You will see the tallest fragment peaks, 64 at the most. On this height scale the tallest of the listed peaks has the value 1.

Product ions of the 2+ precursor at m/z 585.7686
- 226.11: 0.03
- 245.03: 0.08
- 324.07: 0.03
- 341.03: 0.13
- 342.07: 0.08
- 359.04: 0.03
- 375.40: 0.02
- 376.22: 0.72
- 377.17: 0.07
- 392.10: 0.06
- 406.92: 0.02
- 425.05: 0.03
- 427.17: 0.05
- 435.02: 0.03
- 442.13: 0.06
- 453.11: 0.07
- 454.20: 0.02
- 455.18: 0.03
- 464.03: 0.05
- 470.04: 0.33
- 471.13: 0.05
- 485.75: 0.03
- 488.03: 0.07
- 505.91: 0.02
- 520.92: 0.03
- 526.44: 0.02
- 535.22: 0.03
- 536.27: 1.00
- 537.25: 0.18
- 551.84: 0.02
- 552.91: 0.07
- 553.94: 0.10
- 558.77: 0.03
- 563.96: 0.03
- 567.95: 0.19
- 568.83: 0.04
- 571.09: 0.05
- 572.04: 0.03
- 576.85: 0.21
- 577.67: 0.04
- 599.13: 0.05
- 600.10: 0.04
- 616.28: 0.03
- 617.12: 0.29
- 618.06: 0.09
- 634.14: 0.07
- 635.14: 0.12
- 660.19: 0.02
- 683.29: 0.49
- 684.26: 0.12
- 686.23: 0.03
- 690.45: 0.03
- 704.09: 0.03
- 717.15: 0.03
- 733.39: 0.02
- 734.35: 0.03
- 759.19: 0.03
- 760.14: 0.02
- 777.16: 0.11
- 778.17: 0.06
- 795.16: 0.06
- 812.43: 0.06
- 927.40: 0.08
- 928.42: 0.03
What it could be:
1. ENDEFC[+57.0215]K[+229.1629] (confidence 99%)
Mods: carbamidomethylation on C6 and a TMT 6/10/11-plex tag on K7
Theoretical neutral mass: 1169.5226 Da
Error: +0.1 ppm
Explained intensity: 69%
Bond coverage: 5 of 6
Protein's organism: Homo sapiens
Measured neutral mass: 1169.523 Da
Stretches of unproven order: E1-N2
Fragment assignments: 536.27 y2 | 376.22 y1 | 683.29 y3 | 470.04 b4-H2O | 617.12 b5-H2O | 576.85 prec-H2O++ | 537.25 y2 isotope | 341.03 b3-H2O | 635.14 b5 | 684.26 y3 isotope | 777.16 b6-H2O | 618.06 b5-H2O isotope | 927.40 y5 | 488.03 b4 | 377.17 y1 isotope | 812.43 y4 | 795.16 b6 | 928.42 y5 isotope | 359.04 b3 | 226.11 b2-H2O

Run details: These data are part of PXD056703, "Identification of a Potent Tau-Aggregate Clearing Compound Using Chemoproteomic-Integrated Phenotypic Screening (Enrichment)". The sample under study is from Homo sapiens. Chemoproteomic target identification for a tau-aggregate clearing compound: SH-SY5Y cells were treated with photoaffinity/alkyne probe compounds with or without excess competitor compound, and probe-labelled proteins were enriched and quantified by TMT multiplexing. The study aims to find the protein targets (e.g. ER thioredoxin-domain proteins) that mediate tau aggregate clearance. Proteins were proteolysed with trypsin. Peptides were fragmented with CID and the spectra were recorded on Orbitrap Fusion Lumos. The fragment scans are low resolution (about ±0.5 m/z).